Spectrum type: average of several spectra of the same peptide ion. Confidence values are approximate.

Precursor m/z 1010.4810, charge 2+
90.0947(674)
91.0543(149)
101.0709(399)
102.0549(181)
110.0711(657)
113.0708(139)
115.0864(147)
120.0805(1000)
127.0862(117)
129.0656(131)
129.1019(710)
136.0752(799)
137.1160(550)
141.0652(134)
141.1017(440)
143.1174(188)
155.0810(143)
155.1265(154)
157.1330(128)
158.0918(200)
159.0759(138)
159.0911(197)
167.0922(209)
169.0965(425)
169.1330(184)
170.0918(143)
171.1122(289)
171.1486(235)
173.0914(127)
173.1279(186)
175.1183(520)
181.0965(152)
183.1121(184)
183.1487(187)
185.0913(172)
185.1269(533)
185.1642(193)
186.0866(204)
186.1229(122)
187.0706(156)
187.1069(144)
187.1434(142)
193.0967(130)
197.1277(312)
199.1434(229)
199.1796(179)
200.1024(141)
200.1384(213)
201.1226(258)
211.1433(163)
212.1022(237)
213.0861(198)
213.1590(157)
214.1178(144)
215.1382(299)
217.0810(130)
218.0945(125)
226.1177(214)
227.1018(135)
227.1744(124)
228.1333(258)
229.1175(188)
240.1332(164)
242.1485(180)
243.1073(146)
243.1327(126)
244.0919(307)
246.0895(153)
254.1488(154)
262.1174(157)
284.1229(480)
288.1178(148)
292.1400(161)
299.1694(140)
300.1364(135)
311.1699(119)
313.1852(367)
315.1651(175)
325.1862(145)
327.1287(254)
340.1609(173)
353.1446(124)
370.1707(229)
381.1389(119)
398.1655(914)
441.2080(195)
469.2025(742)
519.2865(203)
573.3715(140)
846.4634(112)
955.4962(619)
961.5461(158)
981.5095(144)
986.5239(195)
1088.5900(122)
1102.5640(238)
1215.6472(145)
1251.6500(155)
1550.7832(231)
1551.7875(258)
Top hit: FNNQDDALFPNQFVNAR(+10), 0.90
Monoisotopic mass: 2018.9474 Da; Share of listed intensity explained: 13%; Species: Escherichia coli; Residues whose order the peaks leave open: F1-N2, N3-A7, P10-A16
Peak annotations:
101.0709	imm Q
120.0805	imm F
185.1269	y(1)
262.1174	b(2)
955.4962	y(8)
1102.5640	y(9)
1215.6472	y(10)

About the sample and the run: In terms of species, the sample is from Escherichia coli. Fragmentation mode: HCD.